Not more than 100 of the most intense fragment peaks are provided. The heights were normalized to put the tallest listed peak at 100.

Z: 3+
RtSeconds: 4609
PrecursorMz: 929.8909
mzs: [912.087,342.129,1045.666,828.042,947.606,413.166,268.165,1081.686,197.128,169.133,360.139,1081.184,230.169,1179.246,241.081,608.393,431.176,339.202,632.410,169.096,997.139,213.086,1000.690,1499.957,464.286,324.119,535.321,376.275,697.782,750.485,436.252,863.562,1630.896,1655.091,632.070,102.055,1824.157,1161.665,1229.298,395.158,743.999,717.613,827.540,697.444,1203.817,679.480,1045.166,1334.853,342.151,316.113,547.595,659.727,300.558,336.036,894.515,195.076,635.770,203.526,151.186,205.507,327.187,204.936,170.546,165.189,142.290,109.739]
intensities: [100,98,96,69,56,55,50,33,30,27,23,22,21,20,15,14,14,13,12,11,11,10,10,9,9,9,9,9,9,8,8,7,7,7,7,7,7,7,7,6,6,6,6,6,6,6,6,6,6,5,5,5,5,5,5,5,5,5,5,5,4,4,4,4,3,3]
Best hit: (+42.01)-SETAPVAPVAPAPAEK(+229.16)APVK(+229.16)K(+229.16) (99%)
Mods: acetylation on the N-terminus, a TMT 6/10/11-plex tag on K16, a TMT 6/10/11-plex tag on K20 and a TMT 6/10/11-plex tag on K21
Elemental formula: C119[13C]12H218N27[15N]3O35
Calculated monoisotopic mass: 2786.6515 Da
Precursor mass error: -0.2 ppm
Explained intensity: 79%
Backbone bonds with an ion: 13 of 20
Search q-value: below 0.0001
Species: Felis catus
Residues the ladder does not order: S1-T3, P5-V6, P13-A14, A17-K20
Fragment matches:
102.055	a1+
169.096	internal-AP
169.133	internal-PV-CO
197.128	internal-PV
230.169	intact tag
241.081	b2-H2O+
268.165	internal-APV
339.202	internal-APVA
342.129	b3-H2O+
360.139	b3+
376.275	y1+
413.166	b4-H2O+
431.176	b4+
436.252	internal-PVAPA
464.286	internal-PVAPV
535.321	internal-PVAPVA
679.480	y6++
743.999	y7++
828.042	y9++
863.562	y10++
912.087	y11++
947.606	y12++
997.139	y13++
1000.690	y5+
1045.666	y14++
1081.184	y15++
1081.686	y15++ M+1
1179.246	y17++
1655.091	y9+

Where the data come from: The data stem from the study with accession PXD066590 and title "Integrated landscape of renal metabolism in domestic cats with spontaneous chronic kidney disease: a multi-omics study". Sample source (organism): Felis catus. Conditions of this sample: material: kidney cortex. Enzymatic digestion was performed using trypsin. Spectra from Orbitrap Fusion Lumos.